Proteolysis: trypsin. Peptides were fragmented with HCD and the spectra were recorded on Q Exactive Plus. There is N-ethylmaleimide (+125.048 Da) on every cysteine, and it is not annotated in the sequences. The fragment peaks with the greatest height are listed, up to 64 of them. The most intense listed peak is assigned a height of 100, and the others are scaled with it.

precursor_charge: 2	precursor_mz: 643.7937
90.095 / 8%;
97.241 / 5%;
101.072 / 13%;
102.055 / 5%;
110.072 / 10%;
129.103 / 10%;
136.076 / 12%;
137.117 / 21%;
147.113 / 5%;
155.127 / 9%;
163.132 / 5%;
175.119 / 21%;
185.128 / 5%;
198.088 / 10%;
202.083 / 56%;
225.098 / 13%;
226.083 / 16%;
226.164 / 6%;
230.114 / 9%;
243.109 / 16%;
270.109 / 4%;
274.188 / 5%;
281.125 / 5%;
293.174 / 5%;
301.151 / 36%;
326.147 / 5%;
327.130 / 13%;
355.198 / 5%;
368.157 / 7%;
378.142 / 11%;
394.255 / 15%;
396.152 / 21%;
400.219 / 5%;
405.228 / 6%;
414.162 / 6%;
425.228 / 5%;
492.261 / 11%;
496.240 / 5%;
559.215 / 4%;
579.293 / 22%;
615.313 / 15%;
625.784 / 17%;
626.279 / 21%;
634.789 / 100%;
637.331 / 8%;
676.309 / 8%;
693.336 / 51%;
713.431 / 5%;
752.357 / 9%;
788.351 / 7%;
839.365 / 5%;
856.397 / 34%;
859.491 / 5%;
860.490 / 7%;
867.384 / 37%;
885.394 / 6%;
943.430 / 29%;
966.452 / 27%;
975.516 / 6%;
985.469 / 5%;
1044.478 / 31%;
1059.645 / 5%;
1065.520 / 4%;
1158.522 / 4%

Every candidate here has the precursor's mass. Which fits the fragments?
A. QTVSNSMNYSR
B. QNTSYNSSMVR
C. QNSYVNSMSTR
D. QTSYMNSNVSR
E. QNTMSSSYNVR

Option: B; peptide: QNTSYNSSMVR. Per candidate, the matched b and y ions number 3 for A, 11 for B, 4 for C, 3 for D and 6 for E.

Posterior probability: 99%
Identified fragments: 101.072 is a1 | 136.076 is immonium Y | 175.119 is y1 | 202.083 is int(NS) | 225.098 is b2-H2O | 226.083 is b2-NH3 | 243.109 is b2 | 274.188 is y2 | 326.147 is b3-H2O | 327.130 is b3-NH3 | 405.228 is y3 | 414.162 is b4-NH3 | 492.261 is y4 | 579.293 is y5 | 634.789 is precursor-H2O²⁺ | 676.309 is y6-NH3 | 693.336 is y6 | 839.365 is y7-NH3 | 856.397 is y7 | 943.430 is y8 | 1044.478 is y9 | 1158.522 is y10